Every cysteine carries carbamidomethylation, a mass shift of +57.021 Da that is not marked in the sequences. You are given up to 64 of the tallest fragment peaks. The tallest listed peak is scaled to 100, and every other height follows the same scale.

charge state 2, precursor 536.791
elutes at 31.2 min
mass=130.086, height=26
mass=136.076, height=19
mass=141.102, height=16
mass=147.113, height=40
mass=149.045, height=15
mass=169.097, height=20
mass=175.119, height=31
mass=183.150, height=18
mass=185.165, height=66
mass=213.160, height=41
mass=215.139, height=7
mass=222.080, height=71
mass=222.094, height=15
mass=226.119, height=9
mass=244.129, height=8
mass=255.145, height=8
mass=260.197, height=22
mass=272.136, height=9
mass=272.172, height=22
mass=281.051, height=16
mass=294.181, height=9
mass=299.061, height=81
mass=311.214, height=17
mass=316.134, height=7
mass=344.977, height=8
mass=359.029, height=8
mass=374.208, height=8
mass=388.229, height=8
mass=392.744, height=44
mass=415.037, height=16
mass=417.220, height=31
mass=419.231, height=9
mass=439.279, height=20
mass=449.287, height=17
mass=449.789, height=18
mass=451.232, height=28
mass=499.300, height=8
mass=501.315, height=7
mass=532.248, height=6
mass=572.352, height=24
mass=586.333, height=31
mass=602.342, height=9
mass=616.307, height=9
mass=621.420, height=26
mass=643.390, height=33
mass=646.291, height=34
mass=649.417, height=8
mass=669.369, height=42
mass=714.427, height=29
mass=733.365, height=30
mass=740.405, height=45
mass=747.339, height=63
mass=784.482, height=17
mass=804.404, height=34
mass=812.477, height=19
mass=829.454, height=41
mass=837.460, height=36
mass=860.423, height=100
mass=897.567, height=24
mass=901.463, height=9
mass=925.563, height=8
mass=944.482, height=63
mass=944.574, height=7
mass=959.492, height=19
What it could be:
* KDDAAALVNR (very high)
Modifications: none | Chemical formula: C44H77N15O16 | Share of listed intensity explained: 16% | Backbone bonds with an ion: 8 of 9 | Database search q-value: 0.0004 | Source protein: Translational activator GCN1 (KK1_011125, A0A151TXV6) | Species: Cajanus cajan | Order taken from the database: V8-N9
Ions assigned: 175.119 = y1; 226.119 = b2-H2O; 244.129 = b2; 272.136 = y2-NH3; 388.229 = y3; 501.315 = y4; 572.352 = y5; 643.390 = y6; 714.427 = y7; 829.454 = y8; 944.482 = y9

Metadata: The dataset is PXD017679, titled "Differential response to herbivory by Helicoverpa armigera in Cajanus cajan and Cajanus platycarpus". The analysed material came from Cajanus cajan. Recorded for this sample: material: leaf. Digestion enzyme: trypsin. The data come from Q Exactive HF.